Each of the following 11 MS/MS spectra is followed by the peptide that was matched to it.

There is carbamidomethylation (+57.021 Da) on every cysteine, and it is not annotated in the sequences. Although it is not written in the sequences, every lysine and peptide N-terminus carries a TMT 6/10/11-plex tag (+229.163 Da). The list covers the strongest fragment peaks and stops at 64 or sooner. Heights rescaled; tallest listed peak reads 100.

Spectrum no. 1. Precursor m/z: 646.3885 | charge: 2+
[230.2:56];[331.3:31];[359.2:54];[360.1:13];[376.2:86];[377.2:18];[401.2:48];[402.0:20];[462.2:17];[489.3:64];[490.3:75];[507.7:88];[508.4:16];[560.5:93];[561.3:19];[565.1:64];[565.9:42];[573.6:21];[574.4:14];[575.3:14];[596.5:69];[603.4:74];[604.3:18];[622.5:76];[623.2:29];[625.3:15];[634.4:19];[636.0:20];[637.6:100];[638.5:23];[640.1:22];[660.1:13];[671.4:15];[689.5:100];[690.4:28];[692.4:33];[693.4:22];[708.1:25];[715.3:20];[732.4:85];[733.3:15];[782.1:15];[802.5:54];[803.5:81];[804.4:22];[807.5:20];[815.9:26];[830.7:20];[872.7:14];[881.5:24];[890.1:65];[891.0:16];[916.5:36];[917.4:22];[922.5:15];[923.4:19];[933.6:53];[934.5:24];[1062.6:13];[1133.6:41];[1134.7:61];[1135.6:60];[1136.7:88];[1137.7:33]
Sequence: EMIEALK
Posterior probability: 98%
Elemental formula: C52[13C]8H104N10[15N]2O16S; Backbone bonds with an ion: 6 of 6; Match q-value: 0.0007
Fragment ions:
y1	376.2
y2	489.3
y3	560.5
y4	689.5
y5	802.5
y6	933.6
b1	359.2
b2	490.3
b3	603.4
b4	732.4
b5	803.5
b6	916.5
y4-H2O	671.4
a1	331.3
a2	462.2
prec-H2O++	637.6
b1 isotope	360.1
y1 isotope	377.2
y3 isotope	561.3
b3 isotope	604.3
y4 isotope	690.4
b4 isotope	733.3
b5 isotope	804.4
b6 isotope	917.4
y6 isotope	934.5

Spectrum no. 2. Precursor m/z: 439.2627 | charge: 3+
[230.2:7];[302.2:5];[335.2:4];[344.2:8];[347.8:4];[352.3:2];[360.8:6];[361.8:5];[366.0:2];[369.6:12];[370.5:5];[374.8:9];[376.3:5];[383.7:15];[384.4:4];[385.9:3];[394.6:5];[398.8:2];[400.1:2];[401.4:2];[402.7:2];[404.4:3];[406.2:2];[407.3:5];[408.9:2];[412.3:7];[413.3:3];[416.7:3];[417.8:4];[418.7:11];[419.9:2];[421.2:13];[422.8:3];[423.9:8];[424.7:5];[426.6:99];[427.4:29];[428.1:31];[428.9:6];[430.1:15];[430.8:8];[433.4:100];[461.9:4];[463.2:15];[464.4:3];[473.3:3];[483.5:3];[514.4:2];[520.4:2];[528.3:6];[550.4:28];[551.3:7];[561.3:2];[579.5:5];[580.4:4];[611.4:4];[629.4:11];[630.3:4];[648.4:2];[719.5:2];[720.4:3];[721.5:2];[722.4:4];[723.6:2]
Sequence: AVQTHSSK
Posterior probability: 99%
Elemental formula: C51[13C]8H100N14[15N]2O17; Backbone bonds with an ion: 5 of 7; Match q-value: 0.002
Fragment ions:
y1	376.3
y2	463.2
y3	550.4
b3	528.3
b4	629.4
b5++	383.7
b5-H2O++	374.8
prec-H2O+++	433.4
y2 isotope	464.4
y3 isotope	551.3
b4 isotope	630.3

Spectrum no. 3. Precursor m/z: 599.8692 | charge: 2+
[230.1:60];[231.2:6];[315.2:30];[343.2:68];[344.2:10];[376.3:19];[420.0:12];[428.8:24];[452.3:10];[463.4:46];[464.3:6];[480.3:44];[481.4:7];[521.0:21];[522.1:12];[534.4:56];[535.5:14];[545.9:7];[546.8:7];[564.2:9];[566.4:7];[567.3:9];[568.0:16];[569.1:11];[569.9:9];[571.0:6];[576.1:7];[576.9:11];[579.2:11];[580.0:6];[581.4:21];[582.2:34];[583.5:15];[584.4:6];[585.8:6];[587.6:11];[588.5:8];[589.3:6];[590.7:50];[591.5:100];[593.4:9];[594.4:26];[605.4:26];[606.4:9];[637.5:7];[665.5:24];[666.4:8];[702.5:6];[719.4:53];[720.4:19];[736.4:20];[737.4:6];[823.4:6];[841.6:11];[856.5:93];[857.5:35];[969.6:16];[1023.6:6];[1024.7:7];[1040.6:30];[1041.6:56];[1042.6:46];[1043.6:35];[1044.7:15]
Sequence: LHNAASK
Posterior probability: 99%
Elemental formula: C47[13C]8H93N13[15N]2O14; Backbone bonds with an ion: 6 of 6; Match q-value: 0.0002
Fragment ions:
y1	376.3
y2	463.4
y3	534.4
y4	605.4
y5	719.4
y6	856.5
y6++	428.8
b1	343.2
b2	480.3
b3	594.4
b4	665.5
b5	736.4
b6	823.4
y5-NH3	702.5
a1	315.2
a2	452.3
a3	566.4
a4	637.5
prec-H2O++	590.7
y2 isotope	464.3
b2 isotope	481.4
y3 isotope	535.5
y4 isotope	606.4
b4 isotope	666.4
y5 isotope	720.4
b5 isotope	737.4
y6 isotope	857.5

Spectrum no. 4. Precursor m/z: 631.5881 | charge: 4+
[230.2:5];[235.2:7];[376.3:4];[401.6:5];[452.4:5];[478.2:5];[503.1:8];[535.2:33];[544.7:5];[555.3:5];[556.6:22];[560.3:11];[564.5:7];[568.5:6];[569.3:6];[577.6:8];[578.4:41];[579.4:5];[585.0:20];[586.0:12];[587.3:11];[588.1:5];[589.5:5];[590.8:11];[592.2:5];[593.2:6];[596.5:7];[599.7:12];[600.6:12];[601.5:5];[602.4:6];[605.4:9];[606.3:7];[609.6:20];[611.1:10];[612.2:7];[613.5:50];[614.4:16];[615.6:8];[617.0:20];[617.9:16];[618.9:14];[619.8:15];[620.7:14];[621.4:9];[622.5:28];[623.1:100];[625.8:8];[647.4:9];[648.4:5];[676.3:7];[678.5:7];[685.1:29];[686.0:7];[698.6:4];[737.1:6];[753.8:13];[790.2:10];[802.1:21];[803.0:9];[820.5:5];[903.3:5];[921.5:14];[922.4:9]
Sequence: SGTGSGGSTPHISGPGPGRPSSK
Posterior probability: 90%
Elemental formula: C100[13C]8H177N31[15N]2O36; Backbone bonds with an ion: 9 of 22; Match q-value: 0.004
Fragment ions:
y1	376.3
y4	647.4
y9++	556.6
y10++	585.0
y12++	685.1
y13++	753.8
y14++	802.1
y14+++	535.2
y17+++	617.0
b6	676.3
b8	820.5
b9	921.5
b11++	578.4
b13++	678.5
b9 isotope	922.4

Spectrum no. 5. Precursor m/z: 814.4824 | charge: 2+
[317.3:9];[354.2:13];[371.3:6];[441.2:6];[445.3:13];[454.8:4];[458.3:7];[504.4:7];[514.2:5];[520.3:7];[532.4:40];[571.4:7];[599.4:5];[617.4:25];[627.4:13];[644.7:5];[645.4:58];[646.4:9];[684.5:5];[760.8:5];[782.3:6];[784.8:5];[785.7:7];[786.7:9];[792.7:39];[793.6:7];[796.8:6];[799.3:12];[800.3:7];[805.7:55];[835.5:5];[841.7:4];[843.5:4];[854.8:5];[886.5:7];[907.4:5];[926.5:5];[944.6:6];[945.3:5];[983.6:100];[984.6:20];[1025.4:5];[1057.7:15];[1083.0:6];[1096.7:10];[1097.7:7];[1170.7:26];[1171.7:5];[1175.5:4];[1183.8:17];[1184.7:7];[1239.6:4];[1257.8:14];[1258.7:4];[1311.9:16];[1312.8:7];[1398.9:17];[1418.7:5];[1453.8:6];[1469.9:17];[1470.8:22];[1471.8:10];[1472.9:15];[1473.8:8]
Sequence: SQSLPTTLLSPVR
Posterior probability: 99%
Elemental formula: C69[13C]4H127N18[15N]O22; Backbone bonds with an ion: 11 of 12; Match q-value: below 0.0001
Fragment ions:
y3	371.3
y4	458.3
y5	571.4
y6	684.5
y7	785.7
y8	886.5
y9	983.6
y10	1096.7
y11	1183.8
y12	1311.9
b1	317.3
b2	445.3
b3	532.4
b4	645.4
b6	843.5
b7	944.6
b8	1057.7
b9	1170.7
b10	1257.8
b12	1453.8
y3-NH3	354.2
y4-NH3	441.2
b3-H2O	514.2
b4-H2O	627.4
b7-H2O	926.5
a3	504.4
a4	617.4
prec-H2O++	805.7
b4 isotope	646.4
y9 isotope	984.6
y10 isotope	1097.7
b9 isotope	1171.7
y11 isotope	1184.7
b10 isotope	1258.7
y12 isotope	1312.8

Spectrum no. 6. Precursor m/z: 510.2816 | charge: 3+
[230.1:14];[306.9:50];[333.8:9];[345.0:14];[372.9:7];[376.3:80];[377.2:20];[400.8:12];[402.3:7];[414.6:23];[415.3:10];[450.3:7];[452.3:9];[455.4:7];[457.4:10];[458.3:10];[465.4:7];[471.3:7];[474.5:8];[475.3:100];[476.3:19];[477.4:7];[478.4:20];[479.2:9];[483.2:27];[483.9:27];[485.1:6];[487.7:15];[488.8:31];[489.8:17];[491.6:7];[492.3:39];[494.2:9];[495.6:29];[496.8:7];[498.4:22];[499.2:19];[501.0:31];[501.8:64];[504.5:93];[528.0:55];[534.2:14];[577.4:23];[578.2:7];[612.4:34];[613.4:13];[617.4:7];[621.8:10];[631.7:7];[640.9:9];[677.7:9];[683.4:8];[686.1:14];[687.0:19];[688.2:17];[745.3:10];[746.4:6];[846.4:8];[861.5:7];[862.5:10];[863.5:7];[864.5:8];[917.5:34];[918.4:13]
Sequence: SCGPGGTAHVK
Posterior probability: 99%
Elemental formula: C59[13C]8H111N17[15N]2O19S; Backbone bonds with an ion: 6 of 10; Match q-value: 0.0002
Fragment ions:
y1	376.3
y2	475.3
y3	612.4
y3++	306.9
y4	683.4
y8++	498.4
b3	534.2
b6	745.3
b7	846.4
b8	917.5
b9++	528.0
b10++	577.4
prec-H2O+++	504.5
y1 isotope	377.2
y2 isotope	476.3
y3 isotope	613.4
b6 isotope	746.4
b8 isotope	918.4

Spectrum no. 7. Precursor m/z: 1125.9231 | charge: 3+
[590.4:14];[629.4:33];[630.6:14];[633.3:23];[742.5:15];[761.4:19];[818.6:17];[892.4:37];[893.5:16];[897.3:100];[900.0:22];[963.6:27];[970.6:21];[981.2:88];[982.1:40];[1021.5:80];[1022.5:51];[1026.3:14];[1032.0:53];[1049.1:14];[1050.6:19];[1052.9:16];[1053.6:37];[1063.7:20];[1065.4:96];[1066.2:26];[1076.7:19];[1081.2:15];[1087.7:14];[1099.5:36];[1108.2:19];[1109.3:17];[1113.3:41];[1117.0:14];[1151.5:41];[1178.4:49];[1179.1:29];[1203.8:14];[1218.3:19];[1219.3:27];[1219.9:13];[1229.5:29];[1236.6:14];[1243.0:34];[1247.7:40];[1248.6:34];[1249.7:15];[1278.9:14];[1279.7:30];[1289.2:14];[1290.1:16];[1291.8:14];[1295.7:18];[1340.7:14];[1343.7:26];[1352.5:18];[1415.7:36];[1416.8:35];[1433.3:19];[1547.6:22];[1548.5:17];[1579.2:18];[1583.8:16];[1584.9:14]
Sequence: EFLAAMEPEPAPAPAPEEWLDILGNGLLR
Posterior probability: 90%
Elemental formula: C152[13C]4H240N35[15N]O45S; Backbone bonds with an ion: 10 of 28; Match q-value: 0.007
Fragment ions:
y6	629.4
y7	742.5
y9	970.6
y16++	897.3
y18++	981.2
y20++	1065.4
y22++	1178.4
y23++	1243.0
y25++	1343.7
b5	761.4
b6	892.4
b7	1021.5
b9	1247.7
b11	1415.7
b13	1583.8
b20++	1203.8
y6 isotope	630.6
b6 isotope	893.5
b7 isotope	1022.5
b9 isotope	1248.6
b11 isotope	1416.8
b13 isotope	1584.9

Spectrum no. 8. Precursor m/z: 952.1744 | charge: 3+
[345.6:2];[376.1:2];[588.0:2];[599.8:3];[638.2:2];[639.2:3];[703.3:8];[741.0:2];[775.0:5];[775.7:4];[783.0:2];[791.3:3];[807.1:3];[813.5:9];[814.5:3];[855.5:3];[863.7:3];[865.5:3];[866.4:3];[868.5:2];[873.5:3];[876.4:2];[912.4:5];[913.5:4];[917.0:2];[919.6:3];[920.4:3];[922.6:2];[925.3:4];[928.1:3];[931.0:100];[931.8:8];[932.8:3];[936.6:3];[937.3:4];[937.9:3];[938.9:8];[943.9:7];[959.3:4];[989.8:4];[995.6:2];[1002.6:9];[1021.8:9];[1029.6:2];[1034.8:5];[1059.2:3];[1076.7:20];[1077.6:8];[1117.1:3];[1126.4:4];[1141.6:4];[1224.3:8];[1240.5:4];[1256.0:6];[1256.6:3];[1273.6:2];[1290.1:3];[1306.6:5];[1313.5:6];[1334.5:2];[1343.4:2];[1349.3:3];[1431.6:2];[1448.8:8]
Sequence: NPM[Oxidation]DYPVEDAFCKPQLVK
Posterior probability: 90%
Elemental formula: C120[13C]12H207N26[15N]3O36S2; Backbone bonds with an ion: 3 of 17; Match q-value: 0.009
Fragment ions:
y5	813.5
y9++	775.0
y14++	1076.7
b4	703.3
b9	1306.6
b13++	1021.8
y5 isotope	814.5

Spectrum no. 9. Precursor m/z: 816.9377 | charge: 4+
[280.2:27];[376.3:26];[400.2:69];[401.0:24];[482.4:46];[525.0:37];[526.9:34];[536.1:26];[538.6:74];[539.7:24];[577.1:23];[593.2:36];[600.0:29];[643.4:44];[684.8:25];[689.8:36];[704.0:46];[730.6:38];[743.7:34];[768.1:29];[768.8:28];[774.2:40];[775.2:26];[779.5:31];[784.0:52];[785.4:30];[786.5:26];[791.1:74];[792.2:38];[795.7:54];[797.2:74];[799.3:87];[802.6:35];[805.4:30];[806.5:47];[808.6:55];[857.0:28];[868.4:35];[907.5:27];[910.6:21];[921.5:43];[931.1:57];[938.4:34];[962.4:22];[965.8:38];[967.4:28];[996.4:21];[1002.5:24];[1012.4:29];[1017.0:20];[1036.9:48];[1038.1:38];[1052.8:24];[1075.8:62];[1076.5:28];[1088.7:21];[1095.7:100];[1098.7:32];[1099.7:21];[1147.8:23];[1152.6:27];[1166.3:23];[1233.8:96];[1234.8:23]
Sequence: KPDYLPYAEDESVDDLAQQKPR
Posterior probability: 90%
Elemental formula: C137[13C]12H233N32[15N]3O46; Backbone bonds with an ion: 7 of 21; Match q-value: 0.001
Fragment ions:
y11++	743.7
y15++	965.8
y17++	1095.7
y19++	1233.8
b3++	400.2
b4	962.4
b5	1075.8
b8++	704.0
b15++	1098.7
b9++ or y18+++	768.8

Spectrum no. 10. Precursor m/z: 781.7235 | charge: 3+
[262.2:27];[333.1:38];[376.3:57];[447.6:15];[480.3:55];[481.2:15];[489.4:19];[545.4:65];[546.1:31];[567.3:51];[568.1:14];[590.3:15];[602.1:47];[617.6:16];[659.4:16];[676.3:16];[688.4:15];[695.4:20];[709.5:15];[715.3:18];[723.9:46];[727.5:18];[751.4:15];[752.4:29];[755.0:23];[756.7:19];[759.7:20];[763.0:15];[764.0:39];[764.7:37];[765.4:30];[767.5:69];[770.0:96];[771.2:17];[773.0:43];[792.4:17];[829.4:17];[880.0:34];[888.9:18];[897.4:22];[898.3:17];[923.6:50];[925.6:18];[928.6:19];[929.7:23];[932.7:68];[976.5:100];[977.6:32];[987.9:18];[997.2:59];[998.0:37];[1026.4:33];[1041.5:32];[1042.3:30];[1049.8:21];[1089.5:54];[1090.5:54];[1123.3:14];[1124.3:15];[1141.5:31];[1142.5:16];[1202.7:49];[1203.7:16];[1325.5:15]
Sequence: LIEDEFIIDESDQSFASR
Posterior probability: 99%
Elemental formula: C100[13C]4H160N23[15N]O37; Backbone bonds with an ion: 13 of 17; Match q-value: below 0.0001
Fragment ions:
y2	262.2
y3	333.1
y4	480.3
y5	567.3
y6	695.4
y8	897.4
y9	1026.4
y10	1141.5
y15++	880.0
b5	829.4
b6	976.5
b7	1089.5
b8	1202.7
b9++	659.4
b10++	723.9
b11++	767.5
b13++	888.9
b14++	932.7
b16++	1041.5
y7-H2O	792.4
b14-H2O++	923.6
b15-H2O++	997.2
y4 isotope	481.2
y5 isotope	568.1
b6 isotope	977.6
y10 isotope	1142.5
b8 isotope	1203.7

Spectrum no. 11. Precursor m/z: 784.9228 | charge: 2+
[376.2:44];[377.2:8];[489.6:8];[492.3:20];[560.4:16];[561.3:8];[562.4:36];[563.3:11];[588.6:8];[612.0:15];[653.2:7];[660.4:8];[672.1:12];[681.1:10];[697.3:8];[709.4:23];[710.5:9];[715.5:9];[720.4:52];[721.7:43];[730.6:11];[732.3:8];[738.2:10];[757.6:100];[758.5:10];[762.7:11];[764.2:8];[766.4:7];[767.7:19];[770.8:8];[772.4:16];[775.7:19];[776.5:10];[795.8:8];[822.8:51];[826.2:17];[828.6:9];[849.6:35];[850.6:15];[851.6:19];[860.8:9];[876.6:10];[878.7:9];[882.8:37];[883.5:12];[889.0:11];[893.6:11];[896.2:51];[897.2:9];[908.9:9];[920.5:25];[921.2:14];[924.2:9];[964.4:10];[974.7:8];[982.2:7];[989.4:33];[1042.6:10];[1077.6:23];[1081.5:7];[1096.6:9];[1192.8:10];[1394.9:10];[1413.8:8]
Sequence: FDIDMMVSLLR
Posterior probability: 99%
Elemental formula: C67[13C]4H118N15[15N]O19S2; Backbone bonds with an ion: 6 of 10; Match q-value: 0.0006
Fragment ions:
y7	849.6
y9	1077.6
y10	1192.8
b2	492.3
b4	720.4
b5	851.6
b7	1081.5
b10	1394.9
y8 or b6-H2O	964.4
y7 isotope	850.6

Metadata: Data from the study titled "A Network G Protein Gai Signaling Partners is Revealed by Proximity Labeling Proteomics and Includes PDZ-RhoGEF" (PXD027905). Sampled organism(s): Homo sapiens. Proteins were cut into peptides with trypsin. Peptides were fragmented with CID and the spectra were recorded on Orbitrap Fusion. Fragment masses are of low resolution, good to about 0.5 m/z.